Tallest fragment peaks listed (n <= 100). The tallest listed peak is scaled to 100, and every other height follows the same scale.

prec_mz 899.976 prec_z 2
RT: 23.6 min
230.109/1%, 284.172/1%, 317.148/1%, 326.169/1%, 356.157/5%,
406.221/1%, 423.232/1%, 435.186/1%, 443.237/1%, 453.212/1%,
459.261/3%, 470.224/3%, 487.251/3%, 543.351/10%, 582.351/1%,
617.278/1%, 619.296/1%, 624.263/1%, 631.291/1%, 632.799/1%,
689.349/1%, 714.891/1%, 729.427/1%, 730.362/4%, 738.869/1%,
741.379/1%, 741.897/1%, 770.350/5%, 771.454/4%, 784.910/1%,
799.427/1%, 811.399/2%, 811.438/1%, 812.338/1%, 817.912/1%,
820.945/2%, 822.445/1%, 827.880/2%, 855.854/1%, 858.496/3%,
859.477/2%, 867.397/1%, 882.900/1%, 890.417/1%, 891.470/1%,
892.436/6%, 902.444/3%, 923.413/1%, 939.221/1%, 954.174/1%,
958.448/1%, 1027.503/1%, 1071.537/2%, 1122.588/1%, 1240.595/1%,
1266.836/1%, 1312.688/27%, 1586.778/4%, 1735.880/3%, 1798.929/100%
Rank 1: SAASGIPYH[Carbamidomethyl]SEVPVSLK
How sure: 0.35
Lower-ranked matches: anything else (0.65)
Measured neutral mass: 1797.937 Da
Labelled peaks: 230.11 (b3), 317.15 (b4), 326.17 (int(EVP)), 356.16 (b5-H2O), 487.25 (b6), 543.35 (y5), 741.90 (y13++), 770.35 (int(PYH[Carbamidomethyl]SEV)), 771.45 (y7), 817.91 (b16-H2O++), 820.95 (y15++), 858.50 (y8), 891.47 (precursor-NH3++), 1312.69 (y11), 1798.93 (precursor)

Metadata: The sample derives from Mus musculus. Sample conditions: material: bone marrow myeloma cells; treatment: immunoprecipitation with anti-YBX1 antibody; extract: YBX1 immunoprecipitate, in-gel trypsin digest. Cleavage enzyme: trypsin. Instrument: Q Exactive HF; fragmentation: CID.